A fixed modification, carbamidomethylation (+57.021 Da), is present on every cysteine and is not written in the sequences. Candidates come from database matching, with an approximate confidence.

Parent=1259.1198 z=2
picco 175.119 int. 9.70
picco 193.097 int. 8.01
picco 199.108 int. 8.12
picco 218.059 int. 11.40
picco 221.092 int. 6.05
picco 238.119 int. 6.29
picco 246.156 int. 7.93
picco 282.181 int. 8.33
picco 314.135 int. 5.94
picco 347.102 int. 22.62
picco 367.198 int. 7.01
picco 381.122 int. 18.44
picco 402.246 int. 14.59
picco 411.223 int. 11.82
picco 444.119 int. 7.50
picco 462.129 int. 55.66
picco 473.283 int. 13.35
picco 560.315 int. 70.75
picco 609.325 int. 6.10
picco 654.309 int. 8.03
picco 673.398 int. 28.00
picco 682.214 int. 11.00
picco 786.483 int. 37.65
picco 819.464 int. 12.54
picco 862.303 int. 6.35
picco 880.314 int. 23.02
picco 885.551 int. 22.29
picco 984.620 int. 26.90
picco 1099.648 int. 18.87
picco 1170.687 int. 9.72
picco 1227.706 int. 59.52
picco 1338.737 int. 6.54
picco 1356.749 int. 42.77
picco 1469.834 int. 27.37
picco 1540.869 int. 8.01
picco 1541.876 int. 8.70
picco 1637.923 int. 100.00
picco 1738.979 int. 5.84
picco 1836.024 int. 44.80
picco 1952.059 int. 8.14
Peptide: GYCGEDPTPALEGADVVLISAGVAR, 0.99
Modifications: only the fixed ones
Theoretical neutral mass: 2516.2217 Da
Mass error: +1.3 ppm
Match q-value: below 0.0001
Precursor neutral mass: 2516.225 Da
Fragment assignments:
* 175.119 = y1
* 193.097 = a2
* 199.108 = internal PT
* 218.059 = internal CG
* 221.092 = b2
* 246.156 = y2
* 282.181 = internal PAL
* 314.135 = internal DPT
* 347.102 = internal CGE
* 367.198 = internal PTPA
* 381.122 = b3
* 402.246 = y4
* 411.223 = internal PALE
* 462.129 = internal CGED
* 473.283 = y5
* 560.315 = y6
* 609.325 = internal PTPALE
* 673.398 = y7
* 682.214 = b6
* 786.483 = y8
* 819.464 = y17++
* 862.303 = b8-H2O
* 880.314 = b8
* 885.551 = y9
* 984.620 = y10
* 1099.648 = y11
* 1170.687 = y12
* 1227.706 = y13
* 1338.737 = y14-H2O
* 1356.749 = y14
* 1469.834 = y15
* 1540.869 = y16
* 1541.876 = y16 iso1
* 1637.923 = y17
* 1738.979 = y18
* 1836.024 = y19

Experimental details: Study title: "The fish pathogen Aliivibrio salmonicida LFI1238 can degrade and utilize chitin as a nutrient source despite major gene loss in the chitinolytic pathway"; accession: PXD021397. Sample from Aliivibrio salmonicida LFI1238. Sample details: strain: LFI1238; medium: minimal medium with 1% beta-chitin as sole carbon source; time: mid-exponential phase. Peptides were generated by digestion with trypsin. MS2 spectra: HCD, acquired on Q Exactive.